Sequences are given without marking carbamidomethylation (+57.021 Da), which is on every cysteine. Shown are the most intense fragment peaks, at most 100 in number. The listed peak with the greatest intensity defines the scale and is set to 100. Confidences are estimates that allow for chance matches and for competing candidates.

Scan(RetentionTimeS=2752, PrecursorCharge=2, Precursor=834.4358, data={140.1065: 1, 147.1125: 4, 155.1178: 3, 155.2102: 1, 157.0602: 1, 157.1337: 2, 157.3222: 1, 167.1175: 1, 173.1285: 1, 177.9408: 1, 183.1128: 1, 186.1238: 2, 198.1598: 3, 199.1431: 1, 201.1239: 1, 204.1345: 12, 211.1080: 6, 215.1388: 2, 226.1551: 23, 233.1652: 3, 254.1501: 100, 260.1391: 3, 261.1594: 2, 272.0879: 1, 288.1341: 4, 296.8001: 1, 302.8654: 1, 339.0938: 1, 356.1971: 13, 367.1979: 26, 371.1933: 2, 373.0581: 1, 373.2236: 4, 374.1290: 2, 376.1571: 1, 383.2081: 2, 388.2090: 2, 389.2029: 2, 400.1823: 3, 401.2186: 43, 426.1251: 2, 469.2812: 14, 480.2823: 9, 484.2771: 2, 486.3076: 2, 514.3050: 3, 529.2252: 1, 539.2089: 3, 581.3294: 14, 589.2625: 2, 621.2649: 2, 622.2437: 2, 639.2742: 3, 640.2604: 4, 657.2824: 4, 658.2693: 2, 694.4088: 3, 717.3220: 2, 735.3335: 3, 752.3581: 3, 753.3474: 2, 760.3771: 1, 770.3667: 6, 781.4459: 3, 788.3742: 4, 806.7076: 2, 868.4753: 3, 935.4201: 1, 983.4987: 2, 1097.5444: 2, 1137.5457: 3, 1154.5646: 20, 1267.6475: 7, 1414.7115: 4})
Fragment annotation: 147.1125: y1 +K | 204.1345: y2 +G | 367.1979: y3 +Y | 480.2823: y4 +I | 581.3294: y5 +T | 694.4088: y6 +I | 781.4459: y7 +S | 868.4753: y8 +S | 983.4987: y9 +D | 1097.5444: y10 +N | 1154.5646: y11 +G | 1267.6475: y12 +I | 1414.7115: y13 +F | 140.1065: b1 +(+26.02)-I | 254.1501: b2 +N | 401.2186: b3 +F | 514.3050: b4 +I | 186.1238: y2-H2O | 1137.5457: y11-NH3 | 383.2081: b3-H2O | 226.1551: a2 | 373.2236: a3 | 486.3076: a4 | 173.1285: internal SI-CO | 183.1128: internal SI-H2O | 201.1239: internal SI | 215.1388: internal IT | 233.1652: internal FI-CO | 261.1594: internal FI | 374.1290: internal GNDS | 389.2029: internal SSIT | 400.1823: internal IGND
Sequences that fit:
1. (+26.02)-INFIGNDSSITIYGK - strong, 90%
Mods: an acetaldehyde adduct on the N-terminus
Precursor error: +0.2 ppm
Matched intensity: 72%
Bond coverage: 14 of 14
Protein: LVIVD repeat protein (Fjoh_2960, A5FFN4)
Protein positions: 505-519
Taxon: Flavobacterium johnsoniae

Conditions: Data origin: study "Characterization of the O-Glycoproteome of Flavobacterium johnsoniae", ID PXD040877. Sampled organism(s): Flavobacterium johnsoniae UW101. Experimental condition: strain: UW101; extract: SDS-PAGE gel bands, trypsin digest. Enzymatic digestion was performed using trypsin. Instrument for these spectra: Orbitrap Fusion Lumos.